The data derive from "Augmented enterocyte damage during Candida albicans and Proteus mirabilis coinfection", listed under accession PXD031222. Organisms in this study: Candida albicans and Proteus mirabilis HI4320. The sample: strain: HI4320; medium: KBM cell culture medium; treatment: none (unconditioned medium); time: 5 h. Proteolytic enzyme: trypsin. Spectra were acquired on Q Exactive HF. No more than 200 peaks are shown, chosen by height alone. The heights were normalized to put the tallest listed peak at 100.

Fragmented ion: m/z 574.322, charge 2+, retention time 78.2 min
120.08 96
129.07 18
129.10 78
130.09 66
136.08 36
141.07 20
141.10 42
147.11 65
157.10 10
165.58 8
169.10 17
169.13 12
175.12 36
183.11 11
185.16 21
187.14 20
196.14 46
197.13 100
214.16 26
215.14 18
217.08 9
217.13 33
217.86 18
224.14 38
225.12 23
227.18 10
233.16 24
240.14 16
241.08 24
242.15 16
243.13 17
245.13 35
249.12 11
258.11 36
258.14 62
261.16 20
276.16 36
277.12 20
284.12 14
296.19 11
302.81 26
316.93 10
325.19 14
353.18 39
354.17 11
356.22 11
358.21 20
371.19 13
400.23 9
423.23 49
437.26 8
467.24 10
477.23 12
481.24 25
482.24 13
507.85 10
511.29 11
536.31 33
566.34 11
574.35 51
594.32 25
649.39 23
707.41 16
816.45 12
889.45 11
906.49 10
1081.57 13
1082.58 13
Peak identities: imm. F 120.08, y1-H2O 129.10, y1-NH3 130.09, y1 147.11, a2 214.16, b2-H2O 224.14, b2-NH3 225.12, b2 242.15, y2-H2O 258.14, y2 276.16, b3-NH3 353.18, int. LQE 371.19, y3 423.23, b4-H2O 481.24, y4 536.31, b5-H2O 594.32, y5 649.39, b6-H2O 707.41, y7-NH3 889.45, y7 906.49
Suggested sequence: QLQEILFEK
Chance of being right: 0.98
Monoisotopic mass: 1146.6285 Da
Share of listed intensity explained: 43%
Bond coverage: 6 of 8
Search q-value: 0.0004
Protein match: DNA polymerase I (polA, B4EZ66)
Measured neutral mass: 1146.629 Da